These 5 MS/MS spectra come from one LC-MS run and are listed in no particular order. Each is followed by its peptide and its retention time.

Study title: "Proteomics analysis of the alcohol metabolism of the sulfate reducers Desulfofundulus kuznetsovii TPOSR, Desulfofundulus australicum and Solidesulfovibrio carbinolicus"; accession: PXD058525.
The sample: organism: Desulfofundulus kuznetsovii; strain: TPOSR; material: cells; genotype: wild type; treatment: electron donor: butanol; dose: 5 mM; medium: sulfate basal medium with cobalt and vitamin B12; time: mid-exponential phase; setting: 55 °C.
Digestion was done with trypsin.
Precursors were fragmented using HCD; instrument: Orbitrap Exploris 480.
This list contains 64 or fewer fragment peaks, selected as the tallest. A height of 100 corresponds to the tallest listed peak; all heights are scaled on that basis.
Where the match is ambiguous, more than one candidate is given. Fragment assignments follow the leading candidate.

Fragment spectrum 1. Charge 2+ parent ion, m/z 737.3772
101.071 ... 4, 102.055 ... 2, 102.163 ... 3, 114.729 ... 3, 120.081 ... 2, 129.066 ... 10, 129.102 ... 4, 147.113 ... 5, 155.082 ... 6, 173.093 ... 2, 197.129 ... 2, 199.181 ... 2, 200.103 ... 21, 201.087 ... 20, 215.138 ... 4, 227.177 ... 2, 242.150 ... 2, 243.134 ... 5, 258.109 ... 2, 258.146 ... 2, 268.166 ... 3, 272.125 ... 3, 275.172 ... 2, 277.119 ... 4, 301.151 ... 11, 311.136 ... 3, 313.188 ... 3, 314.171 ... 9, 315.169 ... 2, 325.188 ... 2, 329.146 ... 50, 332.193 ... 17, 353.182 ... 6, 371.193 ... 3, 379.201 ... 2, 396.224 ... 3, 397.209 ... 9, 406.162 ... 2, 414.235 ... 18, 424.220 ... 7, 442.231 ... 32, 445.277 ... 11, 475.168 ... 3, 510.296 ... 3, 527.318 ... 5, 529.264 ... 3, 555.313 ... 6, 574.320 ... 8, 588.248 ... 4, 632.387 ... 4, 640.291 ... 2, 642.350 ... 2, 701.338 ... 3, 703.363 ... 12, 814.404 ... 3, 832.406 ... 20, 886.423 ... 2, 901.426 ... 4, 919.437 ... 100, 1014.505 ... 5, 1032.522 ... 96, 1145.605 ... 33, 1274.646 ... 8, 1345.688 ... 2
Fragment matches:
y(1) 147.113
y(2) 275.172
y(7) 832.406
y(8) 919.437
y(9) 1032.522
y(10) 1145.605
y(11) 1274.646
y(12) 1345.688
b(2) 129.066
b(3) 200.103
b(4) 329.146
b(5) 442.231
b(6) 555.313
b(7) 642.350
y(1)-H2O 129.102
y(2)-NH3 258.146
y(8)-H2O 901.426
y(9)-H2O 1014.505
b(4)-H2O 311.136
b(5)-H2O 424.220
a(2) 101.071
a(4) 301.151
a(5) 414.235
a(6) 527.318
int AE-CO 173.093
int II-CO 199.181
int AE 201.087
int EI-CO 215.138
int II 227.177
int EI 243.134
int EQ 258.109
int AAE 272.125
int AEI 314.171
int LEQ-H2O 353.182
int LEQ 371.193
immonium E 102.055
Potential peptides: {"GAAEIISGEELEQK": "98%"}
Elution time: 22.4 minutes

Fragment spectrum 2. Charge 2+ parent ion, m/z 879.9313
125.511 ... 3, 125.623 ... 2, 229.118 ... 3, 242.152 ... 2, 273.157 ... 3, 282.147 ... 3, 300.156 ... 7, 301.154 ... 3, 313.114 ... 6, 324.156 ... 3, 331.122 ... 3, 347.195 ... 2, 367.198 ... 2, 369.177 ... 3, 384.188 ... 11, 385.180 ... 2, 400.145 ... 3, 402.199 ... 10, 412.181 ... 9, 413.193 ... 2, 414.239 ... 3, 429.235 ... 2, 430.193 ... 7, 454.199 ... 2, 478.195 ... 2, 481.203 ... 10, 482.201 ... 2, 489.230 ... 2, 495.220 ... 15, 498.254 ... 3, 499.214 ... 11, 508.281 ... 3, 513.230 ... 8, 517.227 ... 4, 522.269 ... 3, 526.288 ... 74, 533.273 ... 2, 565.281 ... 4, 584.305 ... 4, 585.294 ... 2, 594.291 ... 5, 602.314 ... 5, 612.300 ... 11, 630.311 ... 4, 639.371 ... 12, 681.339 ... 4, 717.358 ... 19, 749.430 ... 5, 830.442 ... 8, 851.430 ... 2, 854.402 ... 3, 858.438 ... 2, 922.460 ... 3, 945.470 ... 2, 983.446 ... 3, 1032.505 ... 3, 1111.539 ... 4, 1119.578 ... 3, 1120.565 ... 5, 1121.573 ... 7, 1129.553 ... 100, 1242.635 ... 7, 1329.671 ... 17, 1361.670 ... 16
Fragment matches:
y(3) 347.195
y(4) 533.273
y(6) 717.358
y(7) 830.442
y(8) 945.470
y(9) 1032.505
y(10) 1129.553
y(10)++ 565.281
y(11) 1242.635
y(12) 1329.671
b(4) 331.122
b(5) 430.193
b(6) 517.227
b(7) 630.311
y(10)-H2O 1111.539
b(4)-H2O 313.114
b(5)-H2O 412.181
b(6)-H2O 499.214
b(7)-H2O 612.300
a(5) 402.199
a(6) 489.230
a(7) 602.314
int DL 229.118
int GSGV 301.154
Potential peptides: {"EGSGVSIPSDLPSWAEK": "99%"}
Elution time: 30.8 minutes

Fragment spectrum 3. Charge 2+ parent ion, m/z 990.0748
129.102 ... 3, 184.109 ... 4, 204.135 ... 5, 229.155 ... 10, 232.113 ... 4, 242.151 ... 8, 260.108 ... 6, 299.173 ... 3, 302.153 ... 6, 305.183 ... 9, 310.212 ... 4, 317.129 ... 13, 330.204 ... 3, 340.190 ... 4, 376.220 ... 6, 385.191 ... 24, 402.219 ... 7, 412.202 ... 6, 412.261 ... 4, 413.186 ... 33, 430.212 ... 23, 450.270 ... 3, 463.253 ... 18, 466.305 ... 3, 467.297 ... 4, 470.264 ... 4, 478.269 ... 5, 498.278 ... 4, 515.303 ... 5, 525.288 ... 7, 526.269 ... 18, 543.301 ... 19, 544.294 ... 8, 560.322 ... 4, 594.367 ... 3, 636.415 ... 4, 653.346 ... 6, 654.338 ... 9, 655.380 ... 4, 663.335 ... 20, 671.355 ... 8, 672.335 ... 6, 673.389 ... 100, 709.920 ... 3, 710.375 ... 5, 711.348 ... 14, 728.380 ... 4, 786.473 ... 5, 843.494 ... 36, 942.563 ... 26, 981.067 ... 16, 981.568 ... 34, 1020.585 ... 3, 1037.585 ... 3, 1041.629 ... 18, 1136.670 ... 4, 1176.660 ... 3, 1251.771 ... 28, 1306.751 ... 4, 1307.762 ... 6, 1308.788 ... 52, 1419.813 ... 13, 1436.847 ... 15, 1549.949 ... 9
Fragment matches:
y(2) 204.135
y(3) 305.183
y(4) 376.220
y(5) 463.253
y(7) 673.389
y(8) 786.473
y(9) 843.494
y(10) 942.563
y(11) 1041.629
y(13) 1251.771
y(14) 1308.788
y(15) 1436.847
y(16) 1549.949
b(2) 260.108
b(3) 317.129
b(4) 430.212
b(5) 543.301
b(6) 671.355
b(7) 728.380
b(10) 1037.585
b(13) 1306.751
y(1)-H2O 129.102
y(7)-H2O 655.380
y(15)-NH3 1419.813
y(15)-H2O++ 709.920
b(4)-H2O 412.202
b(4)-NH3 413.186
b(5)-H2O 525.288
b(5)-NH3 526.269
b(6)-H2O 653.346
b(6)-NH3 654.338
b(7)-H2O 710.375
b(7)-NH3 711.348
b(12)-NH3 1176.660
a(2) 232.113
a(4) 402.219
a(5) 515.303
prec-H2O++ 981.067
prec-NH3++ 981.568
int LQ 242.151
int LQG 299.173
int MGL 302.153
int PIV 310.212
int PIVVG 466.305
int PISAT 470.264
b(13) isotope 1307.762
Potential peptides: {"QMGLLQGPIVVGIPISATGK": "99%"}
Elution time: 40.3 minutes

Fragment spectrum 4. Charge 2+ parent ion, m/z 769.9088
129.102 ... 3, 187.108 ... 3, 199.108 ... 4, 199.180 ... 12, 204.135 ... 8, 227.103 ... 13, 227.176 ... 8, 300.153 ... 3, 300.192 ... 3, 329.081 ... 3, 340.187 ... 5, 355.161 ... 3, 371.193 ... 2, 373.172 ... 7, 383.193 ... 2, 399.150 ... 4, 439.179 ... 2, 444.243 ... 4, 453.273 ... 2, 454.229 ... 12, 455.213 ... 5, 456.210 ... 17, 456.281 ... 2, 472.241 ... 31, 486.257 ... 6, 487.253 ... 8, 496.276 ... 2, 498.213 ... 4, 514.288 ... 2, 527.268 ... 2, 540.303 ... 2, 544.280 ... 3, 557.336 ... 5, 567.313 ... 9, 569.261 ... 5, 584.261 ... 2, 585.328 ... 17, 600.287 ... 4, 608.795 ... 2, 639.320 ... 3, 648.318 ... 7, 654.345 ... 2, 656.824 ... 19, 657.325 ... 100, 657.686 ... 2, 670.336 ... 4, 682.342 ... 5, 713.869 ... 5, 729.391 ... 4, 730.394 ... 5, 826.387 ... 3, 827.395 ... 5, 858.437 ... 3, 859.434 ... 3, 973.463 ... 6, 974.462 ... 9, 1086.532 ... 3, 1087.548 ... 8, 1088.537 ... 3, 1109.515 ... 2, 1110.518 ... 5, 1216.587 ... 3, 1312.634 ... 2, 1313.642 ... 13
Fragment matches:
y(2) 204.135
y(5) 487.253
y(8) 729.391
y(9) 858.437
y(10) 973.463
y(13) 1312.634
y(13)++ 656.824
b(2) 227.176
b(4) 453.273
y(1)-H2O 129.102
y(2)-NH3 187.108
y(4)-NH3 373.172
y(13)-NH3++ 648.318
a(2) 199.180
int LPE 340.187
int PELD 455.213
int PELDE 584.261
Potential peptides: {"LLPELDEGGKPADGK": "99%"}
Elution time: 15.3 minutes

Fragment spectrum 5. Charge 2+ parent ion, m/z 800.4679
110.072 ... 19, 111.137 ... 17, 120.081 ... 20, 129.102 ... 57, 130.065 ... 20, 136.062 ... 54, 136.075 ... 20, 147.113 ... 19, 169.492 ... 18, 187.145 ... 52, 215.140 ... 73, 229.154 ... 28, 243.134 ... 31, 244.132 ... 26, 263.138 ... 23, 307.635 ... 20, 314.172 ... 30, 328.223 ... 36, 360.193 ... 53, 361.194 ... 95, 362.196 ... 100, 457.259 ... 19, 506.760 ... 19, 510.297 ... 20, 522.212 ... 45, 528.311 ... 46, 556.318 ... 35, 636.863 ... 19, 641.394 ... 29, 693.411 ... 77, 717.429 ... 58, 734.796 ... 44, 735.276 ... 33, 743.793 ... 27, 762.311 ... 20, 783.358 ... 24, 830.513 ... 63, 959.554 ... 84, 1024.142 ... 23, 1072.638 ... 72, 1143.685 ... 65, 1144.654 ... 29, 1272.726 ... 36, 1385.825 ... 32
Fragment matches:
y(1) 147.113
y(6) 717.429
y(7) 830.513
y(8) 959.554
y(9) 1072.638
y(10) 1143.685
y(11) 1272.726
y(11)++ 636.863
y(12) 1385.825
y(12)++ 693.411
b(2) 215.140
b(3) 328.223
b(4) 457.259
b(5) 528.311
b(6) 641.394
y(1)-H2O 129.102
b(5)-H2O 510.297
a(2) 187.145
int LE 243.134
int LEA 314.172
Potential peptides: {"TLLEALEITERLAK": "99%"}
Elution time: 41.8 minutes